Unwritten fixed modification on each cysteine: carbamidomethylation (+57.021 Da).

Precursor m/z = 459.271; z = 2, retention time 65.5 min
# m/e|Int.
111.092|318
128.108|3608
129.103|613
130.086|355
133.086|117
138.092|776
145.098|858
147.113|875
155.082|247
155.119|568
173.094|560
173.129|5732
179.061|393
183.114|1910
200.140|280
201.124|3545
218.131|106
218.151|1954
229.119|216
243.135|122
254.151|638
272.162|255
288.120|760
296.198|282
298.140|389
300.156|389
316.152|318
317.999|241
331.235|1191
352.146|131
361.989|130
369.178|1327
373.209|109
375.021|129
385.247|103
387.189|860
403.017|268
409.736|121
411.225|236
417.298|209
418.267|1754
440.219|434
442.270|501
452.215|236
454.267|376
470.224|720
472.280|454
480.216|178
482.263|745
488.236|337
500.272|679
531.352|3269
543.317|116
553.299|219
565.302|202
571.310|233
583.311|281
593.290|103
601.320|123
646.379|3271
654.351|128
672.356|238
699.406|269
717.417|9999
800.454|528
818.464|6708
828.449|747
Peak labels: 147.113 y1 +K, 218.151 y2 +A, 331.235 y3 +L, 418.267 y4 +S, 531.352 y5 +L, 646.379 y6 +D, 717.417 y7 +A, 818.464 y8 +T, 409.736 y8++, 201.124 b2 +VT, 272.162 b3 +A, 387.189 b4 +D, 500.272 b5 +L, 129.103 y1-H2O, 130.086 y1-NH3, 200.140 y2-H2O, 699.406 y7-H2O, 800.454 y8-H2O, 183.114 b2-H2O, 254.151 b3-H2O, 369.178 b4-H2O, 482.263 b5-H2O, 173.129 a2, 472.280 a5, 145.098 internal TA-CO, 155.082 internal TA-H2O, 173.094 internal TA, 229.119 internal DL, 288.120 internal TAD, 298.140 internal DLS-H2O, 300.156 internal ADL, 316.152 internal DLS, 385.247 internal LSLA
Candidates, best first: {"VTADLSLAK": "50%", "VTADISLAK": "50%"}
Measured neutral mass: 916.527 Da

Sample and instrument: Source species: Homo sapiens. Digest: trypsin. MS/MS fragmentation: HCD.